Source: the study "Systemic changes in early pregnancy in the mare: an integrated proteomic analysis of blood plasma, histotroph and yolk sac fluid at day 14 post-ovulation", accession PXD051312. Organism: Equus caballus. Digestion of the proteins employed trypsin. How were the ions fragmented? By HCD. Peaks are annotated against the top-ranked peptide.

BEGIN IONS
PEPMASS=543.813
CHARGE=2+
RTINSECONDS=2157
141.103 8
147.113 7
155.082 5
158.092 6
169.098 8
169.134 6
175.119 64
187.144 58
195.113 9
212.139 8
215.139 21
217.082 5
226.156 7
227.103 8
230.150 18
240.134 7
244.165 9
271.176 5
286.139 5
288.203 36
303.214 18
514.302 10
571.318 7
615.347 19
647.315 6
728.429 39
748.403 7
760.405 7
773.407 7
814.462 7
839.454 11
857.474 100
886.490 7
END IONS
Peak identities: 158.09 (y1-NH3) | 175.12 (y1) | 187.14 (internal LT-CO) | 212.14 (b2-H2O) | 215.14 (internal LT) | 227.10 (internal PE) | 230.15 (b2) | 271.18 (y2-NH3) | 288.20 (y2) | 514.30 (y4) | 615.35 (y5) | 728.43 (y6) | 857.47 (y7)
Peptide candidates:
1) TKELTPELR, 0.99
Chemical formula: C47H83N13O16
Explained intensity: 72%
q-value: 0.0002
From protein: Lipocalin 2 (LCN2, A0A9L0SLH9)
Residues the ladder does not order: T1-K2, P6-E7